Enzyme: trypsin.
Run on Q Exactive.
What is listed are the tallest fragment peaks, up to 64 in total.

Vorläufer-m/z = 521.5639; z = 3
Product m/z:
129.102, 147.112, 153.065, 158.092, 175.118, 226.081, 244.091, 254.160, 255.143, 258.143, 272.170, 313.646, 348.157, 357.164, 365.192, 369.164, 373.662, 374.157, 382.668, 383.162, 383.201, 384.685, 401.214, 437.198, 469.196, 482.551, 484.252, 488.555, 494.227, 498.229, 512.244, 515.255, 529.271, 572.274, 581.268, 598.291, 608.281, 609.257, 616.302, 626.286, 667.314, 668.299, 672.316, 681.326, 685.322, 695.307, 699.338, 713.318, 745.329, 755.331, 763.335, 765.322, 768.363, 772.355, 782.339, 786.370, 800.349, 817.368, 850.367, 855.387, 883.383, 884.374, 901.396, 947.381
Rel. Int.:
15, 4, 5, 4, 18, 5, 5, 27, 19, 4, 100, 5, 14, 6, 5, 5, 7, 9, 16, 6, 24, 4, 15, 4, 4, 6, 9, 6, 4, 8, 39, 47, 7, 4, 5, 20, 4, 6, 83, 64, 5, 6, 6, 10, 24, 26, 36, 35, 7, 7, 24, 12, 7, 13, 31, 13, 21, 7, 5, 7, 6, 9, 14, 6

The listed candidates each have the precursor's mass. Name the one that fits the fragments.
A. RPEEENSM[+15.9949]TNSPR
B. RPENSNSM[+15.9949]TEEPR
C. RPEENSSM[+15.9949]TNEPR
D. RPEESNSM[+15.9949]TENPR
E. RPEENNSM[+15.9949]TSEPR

The answer is RPEENSSM[+15.9949]TNEPR, option C. Matched b and y ions stand at 6 for A, 5 for B, 16 for C, 13 for D and 8 for E.

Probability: 0.90
Peak labels: 175.118 is y1, 272.170 is y2, 401.214 is y3, 515.255 is y4, 616.302 is y5, 763.335 is y6, 850.367 is y7, 254.160 is b2, 383.201 is b3, 512.244 is b4, 626.286 is b5, 313.646 is b5^2, 713.318 is b6, 357.164 is b6^2, 800.349 is b7, 947.381 is b8, 158.092 is y1-NH3, 255.143 is y2-NH3, 498.229 is y4-NH3, 598.291 is y5-H2O, 699.338 is y6-CH4SO, 745.329 is y6-H2O, 373.662 is y6-NH3^2, 786.370 is y7-CH4SO, 365.192 is b3-H2O, 608.281 is b5-H2O, 609.257 is b5-NH3, 695.307 is b6-H2O, 348.157 is b6-H2O^2, 782.339 is b7-H2O, 883.383 is b8-CH4SO, 484.252 is a4, 685.322 is a6, 772.355 is a7, 226.081 is internal-EN-H2O, 244.091 is internal-EN